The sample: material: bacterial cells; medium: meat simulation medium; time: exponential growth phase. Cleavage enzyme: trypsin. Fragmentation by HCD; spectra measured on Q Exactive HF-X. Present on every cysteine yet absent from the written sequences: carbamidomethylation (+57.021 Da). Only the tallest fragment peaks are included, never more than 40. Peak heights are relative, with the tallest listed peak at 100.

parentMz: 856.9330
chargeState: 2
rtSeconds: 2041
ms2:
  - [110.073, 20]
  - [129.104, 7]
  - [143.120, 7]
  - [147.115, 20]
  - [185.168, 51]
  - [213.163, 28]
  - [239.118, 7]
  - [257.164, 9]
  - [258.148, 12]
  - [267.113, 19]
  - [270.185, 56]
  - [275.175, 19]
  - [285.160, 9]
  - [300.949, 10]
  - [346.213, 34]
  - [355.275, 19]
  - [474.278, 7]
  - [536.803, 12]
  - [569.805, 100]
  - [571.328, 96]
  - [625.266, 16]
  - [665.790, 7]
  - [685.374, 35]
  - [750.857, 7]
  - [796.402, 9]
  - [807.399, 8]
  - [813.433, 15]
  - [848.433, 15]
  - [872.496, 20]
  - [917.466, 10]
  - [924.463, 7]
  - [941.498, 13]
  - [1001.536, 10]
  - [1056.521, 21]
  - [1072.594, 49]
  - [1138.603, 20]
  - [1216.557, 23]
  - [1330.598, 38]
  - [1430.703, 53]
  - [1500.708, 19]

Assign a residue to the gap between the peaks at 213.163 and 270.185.
Subtraction gives 57.022, which matches the residue mass of glycine (G) (57.021).

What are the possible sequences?
- VIGLNCDQQNPQAQK | confident, 99%

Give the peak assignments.
129.104 [y1-H2O], 147.115 [y1], 185.168 [a2], 213.163 [b2], 257.164 [y2-H2O], 258.148 [y2-NH3], 270.185 [b3], 275.175 [y2], 285.160 [GLN internal], 346.213 [y3], 474.278 [y4], 571.328 [y5], 685.374 [y6], 750.857 [y13^2], 796.402 [y7-NH3], 807.399 [y14^2], 813.433 [y7], 924.463 [y8-NH3], 941.498 [y8], 1056.521 [y9], 1216.557 [y10], 1330.598 [y11], 1500.708 [y13]

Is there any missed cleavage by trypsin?
None.